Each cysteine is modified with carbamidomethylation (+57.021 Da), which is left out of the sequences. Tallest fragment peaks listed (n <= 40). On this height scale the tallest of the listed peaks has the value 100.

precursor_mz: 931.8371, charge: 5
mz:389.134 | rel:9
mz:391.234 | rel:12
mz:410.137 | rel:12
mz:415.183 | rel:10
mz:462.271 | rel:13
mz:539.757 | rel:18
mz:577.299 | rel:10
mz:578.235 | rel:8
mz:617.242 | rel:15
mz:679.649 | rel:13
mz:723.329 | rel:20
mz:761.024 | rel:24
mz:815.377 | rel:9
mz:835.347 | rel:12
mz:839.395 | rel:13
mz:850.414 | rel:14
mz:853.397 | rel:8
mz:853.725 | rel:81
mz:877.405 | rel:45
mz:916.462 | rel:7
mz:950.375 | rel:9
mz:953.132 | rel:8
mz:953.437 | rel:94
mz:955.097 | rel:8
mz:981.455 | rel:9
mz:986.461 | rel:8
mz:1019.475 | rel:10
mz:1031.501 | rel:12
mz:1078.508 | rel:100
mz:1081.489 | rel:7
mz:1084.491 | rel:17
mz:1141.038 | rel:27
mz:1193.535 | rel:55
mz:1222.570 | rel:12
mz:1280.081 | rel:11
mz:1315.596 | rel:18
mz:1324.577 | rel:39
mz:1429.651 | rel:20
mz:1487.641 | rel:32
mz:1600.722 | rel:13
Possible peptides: {"LCHKTYLNGDHVTHPDFMLYDALDVVLYMDPMCLDAFPK": "strong"}
Calculated mass: 4654.1503 Da
Error: -0.3 ppm
Share of listed intensity explained: 43%
Bonds covered: 11 of 38
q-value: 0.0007
Protein's organism: Schistosoma japonicum
Measured neutral mass: 4654.149 Da
Assigned peaks:
mz:389.134 | rel:9 | annotation:int(PMC)
mz:391.234 | rel:12 | annotation:y3
mz:410.137 | rel:12 | annotation:int(YMD)
mz:415.183 | rel:10 | annotation:int(DALD)
mz:462.271 | rel:13 | annotation:y4
mz:539.757 | rel:18 | annotation:y9++
mz:577.299 | rel:10 | annotation:y5
mz:578.235 | rel:8 | annotation:?
mz:617.242 | rel:15 | annotation:int(PMCLD)
mz:679.649 | rel:13 | annotation:?
mz:723.329 | rel:20 | annotation:?
mz:761.024 | rel:24 | annotation:?
mz:815.377 | rel:9 | annotation:?
mz:835.347 | rel:12 | annotation:?
mz:839.395 | rel:13 | annotation:?
mz:850.414 | rel:14 | annotation:y7
mz:853.397 | rel:8 | annotation:b21+++
mz:853.725 | rel:81 | annotation:?
mz:877.405 | rel:45 | annotation:?
mz:916.462 | rel:7 | annotation:?
mz:950.375 | rel:9 | annotation:?
mz:953.132 | rel:8 | annotation:?
mz:953.437 | rel:94 | annotation:?
mz:955.097 | rel:8 | annotation:?
mz:981.455 | rel:9 | annotation:y8
mz:986.461 | rel:8 | annotation:?
mz:1019.475 | rel:10 | annotation:?
mz:1031.501 | rel:12 | annotation:?
mz:1078.508 | rel:100 | annotation:y9
mz:1081.489 | rel:7 | annotation:?
mz:1084.491 | rel:17 | annotation:?
mz:1141.038 | rel:27 | annotation:?
mz:1193.535 | rel:55 | annotation:y10
mz:1222.570 | rel:12 | annotation:?
mz:1280.081 | rel:11 | annotation:?
mz:1315.596 | rel:18 | annotation:?
mz:1324.577 | rel:39 | annotation:y11
mz:1429.651 | rel:20 | annotation:?
mz:1487.641 | rel:32 | annotation:y12
mz:1600.722 | rel:13 | annotation:y13

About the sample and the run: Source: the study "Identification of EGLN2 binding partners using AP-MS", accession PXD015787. The sample derives from Homo sapiens. Sample conditions: material: cell lysate GST pull-down; extract: GST affinity purification, tryptic peptides. Protease: trypsin. Peptides were fragmented with HCD and the spectra were recorded on Q Exactive.